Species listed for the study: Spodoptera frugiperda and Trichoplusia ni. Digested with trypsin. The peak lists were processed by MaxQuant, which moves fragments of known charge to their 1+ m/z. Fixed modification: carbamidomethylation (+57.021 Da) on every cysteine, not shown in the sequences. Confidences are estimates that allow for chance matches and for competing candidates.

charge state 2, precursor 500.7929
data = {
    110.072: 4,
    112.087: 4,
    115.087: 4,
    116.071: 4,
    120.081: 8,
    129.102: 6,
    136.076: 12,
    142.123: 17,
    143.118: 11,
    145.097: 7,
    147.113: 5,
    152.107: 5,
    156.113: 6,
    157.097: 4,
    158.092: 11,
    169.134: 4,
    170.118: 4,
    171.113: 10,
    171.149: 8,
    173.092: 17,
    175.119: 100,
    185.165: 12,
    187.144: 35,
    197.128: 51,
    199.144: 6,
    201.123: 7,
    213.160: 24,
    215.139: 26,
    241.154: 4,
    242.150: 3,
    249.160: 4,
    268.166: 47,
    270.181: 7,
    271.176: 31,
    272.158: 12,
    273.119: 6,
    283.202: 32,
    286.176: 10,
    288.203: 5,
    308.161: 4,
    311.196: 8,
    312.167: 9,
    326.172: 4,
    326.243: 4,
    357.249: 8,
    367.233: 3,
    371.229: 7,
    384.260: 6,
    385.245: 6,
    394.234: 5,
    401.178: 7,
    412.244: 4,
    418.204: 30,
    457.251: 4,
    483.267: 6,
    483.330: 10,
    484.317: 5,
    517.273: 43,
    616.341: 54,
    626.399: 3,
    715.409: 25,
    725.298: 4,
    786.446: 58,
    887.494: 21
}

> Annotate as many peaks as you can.
175.119 = y1 +R, 418.204 = y4 +GAD, 517.273 = y5 +V, 616.341 = y6 +V, 715.409 = y7 +V, 786.446 = y8 +A, 887.494 = y9 +T, 215.139 = b2 +IT, 286.176 = b3 +A, 385.245 = b4 +V, 484.317 = b5 +V, 158.092 = y1-17, 273.119 = y2-17, 401.178 = y4-17, 197.128 = b2-18, 268.166 = b3-18, 367.233 = b4-18, 187.144 = a2, 357.249 = a4, 129.102 = int VG-28, 143.118 = int AV-28, 145.097 = int TA-28, 157.097 = int VG, 171.113 = int AV, 171.149 = int VV-28, 173.092 = int TA, 199.144 = int VV, 270.181 = int AVV, 272.158 = int TAV, 371.229 = int TAVV, 112.087 = immonium R-17

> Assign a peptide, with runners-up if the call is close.
ITAVVVGADR, 99%

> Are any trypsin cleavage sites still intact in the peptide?
None present.